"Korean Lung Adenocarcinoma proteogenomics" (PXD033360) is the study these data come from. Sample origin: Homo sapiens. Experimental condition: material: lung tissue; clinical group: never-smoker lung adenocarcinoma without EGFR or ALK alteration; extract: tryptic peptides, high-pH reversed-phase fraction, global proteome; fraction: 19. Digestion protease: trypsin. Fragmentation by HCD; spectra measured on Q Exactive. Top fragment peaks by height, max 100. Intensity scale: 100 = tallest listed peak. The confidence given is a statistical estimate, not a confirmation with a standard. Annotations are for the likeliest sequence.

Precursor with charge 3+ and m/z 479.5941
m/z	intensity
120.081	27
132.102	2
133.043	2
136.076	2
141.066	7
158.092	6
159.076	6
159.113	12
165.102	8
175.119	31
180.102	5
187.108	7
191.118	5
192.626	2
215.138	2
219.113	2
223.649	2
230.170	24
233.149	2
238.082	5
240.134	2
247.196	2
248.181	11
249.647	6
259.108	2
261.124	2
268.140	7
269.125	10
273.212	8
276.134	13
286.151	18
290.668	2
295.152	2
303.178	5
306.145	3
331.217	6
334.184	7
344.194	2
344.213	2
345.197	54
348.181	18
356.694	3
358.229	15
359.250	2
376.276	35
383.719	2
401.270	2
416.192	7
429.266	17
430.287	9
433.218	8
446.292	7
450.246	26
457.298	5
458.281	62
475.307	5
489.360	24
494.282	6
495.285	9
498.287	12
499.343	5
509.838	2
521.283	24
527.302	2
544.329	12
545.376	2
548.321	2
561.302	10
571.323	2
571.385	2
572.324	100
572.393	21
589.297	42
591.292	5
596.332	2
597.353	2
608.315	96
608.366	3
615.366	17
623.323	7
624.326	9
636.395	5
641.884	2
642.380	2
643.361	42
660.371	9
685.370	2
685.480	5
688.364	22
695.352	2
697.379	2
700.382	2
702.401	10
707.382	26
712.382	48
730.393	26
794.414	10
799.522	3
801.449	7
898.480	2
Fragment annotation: y1 +R 175.12, y2 +Q 303.18, y3 +F 450.25, y4 +A 521.28, y5 +S 608.32, y6 +V 707.38, y7 +S 794.41, b1 +[+229.1629]-D 345.20, b2 +L 458.28, b3 +N 572.32, b4 +A 643.36, b5 +S 730.39, y1-17 158.09, y2-17 286.15, y3-17 433.22, y5-17 591.29, b5-18 712.38, b7-18 898.48, a2 430.29, a3 544.33, a4 615.37, a5 702.40, AS-18 internal 141.07, AS internal 159.08, SV-28 internal 159.11, SV internal 187.11, AF-28 internal 191.12, AF internal 219.11, FQ internal 276.13, SAF internal 306.15, immonium F 120.08, tag ion 230.17
Call: [+229.1629]-DLNASVSAFQR
Confidence in the match: high, 99%
Alternatives: -
Chemical formula: C59[13C]4H102N17[15N]O20
Calculated mass: 1435.7622 Da
Mass error: -1.2 ppm
Share of listed intensity explained: 63%
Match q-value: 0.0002
Organism: Homo sapiens
Neutral mass: 1435.760 Da
Residues whose order the peaks leave open: none